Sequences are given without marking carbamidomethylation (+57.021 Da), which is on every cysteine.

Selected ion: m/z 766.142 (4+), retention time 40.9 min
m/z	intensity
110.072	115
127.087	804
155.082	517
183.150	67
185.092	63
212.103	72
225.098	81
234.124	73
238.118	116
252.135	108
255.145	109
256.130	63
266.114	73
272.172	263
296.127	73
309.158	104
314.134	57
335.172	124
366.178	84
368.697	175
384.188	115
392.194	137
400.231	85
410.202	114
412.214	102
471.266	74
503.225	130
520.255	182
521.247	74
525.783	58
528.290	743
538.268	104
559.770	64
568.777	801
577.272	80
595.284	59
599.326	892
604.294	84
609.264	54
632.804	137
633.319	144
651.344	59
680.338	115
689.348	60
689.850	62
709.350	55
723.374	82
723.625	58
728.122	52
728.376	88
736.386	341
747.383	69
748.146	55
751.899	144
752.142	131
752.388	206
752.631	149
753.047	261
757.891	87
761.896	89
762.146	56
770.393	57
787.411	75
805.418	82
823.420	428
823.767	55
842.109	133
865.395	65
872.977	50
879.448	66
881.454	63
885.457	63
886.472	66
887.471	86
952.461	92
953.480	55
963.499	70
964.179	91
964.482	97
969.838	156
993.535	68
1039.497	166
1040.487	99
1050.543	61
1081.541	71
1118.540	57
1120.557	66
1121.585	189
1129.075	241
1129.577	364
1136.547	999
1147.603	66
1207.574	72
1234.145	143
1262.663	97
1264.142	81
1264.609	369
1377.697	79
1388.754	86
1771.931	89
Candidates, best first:
#1 GPPGTQGPLPPAREESLLGAPSESHAGAQPR: 99%
Modifications: none | Cleavages seen: 20 of 30 | Residues whose order the peaks leave open: G1-P2, P8-L9, P10-L17, P30-R31
Explained peaks: [(110.072, "immonium H"), (127.087, "a2"), (155.082, "b2"), (185.092, "internal-PS"), (225.098, "internal-SH"), (234.124, "b3-H2O"), (238.118, "internal-PGT-H2O"), (252.135, "b3"), (255.145, "y2-NH3"), (256.130, "internal-PGT"), (272.172, "y2"), (296.127, "internal-PSE-H2O"), (309.158, "b4"), (314.134, "internal-PSE"), (368.697, "y7++"), (384.188, "internal-PGTQ"), (392.194, "b5-H2O"), (400.231, "y3"), (410.202, "b5"), (412.214, "y8++"), (471.266, "y4"), (520.255, "y10++"), (528.290, "y5"), (538.268, "b6"), (559.770, "y11-H2O++"), (568.777, "y11++"), (577.272, "b7-H2O"), (595.284, "b7"), (599.326, "y6"), (604.294, "y12++"), (609.264, "internal-PSESHA"), (632.804, "y13++"), (680.338, "y14-H2O++"), (689.348, "y14++"), (689.850, "y14++ isotope"), (736.386, "y7"), (753.047, "y22+++"), (761.896, "p-NH3++++"), (762.146, "p-NH3++++ isotope"), (787.411, "b9-H2O"), (805.418, "b9"), (823.420, "y8"), (842.109, "y25+++"), (885.457, "b10-NH3"), (952.461, "y9"), (963.499, "b20++"), (969.838, "y29+++"), (1039.497, "y10"), (1118.540, "y11-H2O"), (1120.557, "y22-NH3++"), (1129.075, "y22++"), (1129.577, "y22++ isotope"), (1136.547, "y11"), (1207.574, "y12"), (1234.145, "y24++"), (1262.663, "y25++"), (1264.609, "y13"), (1377.697, "y14")]

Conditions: Sample species: Homo sapiens. The peptides result from digestion with trypsin. Fragmentation mode: HCD.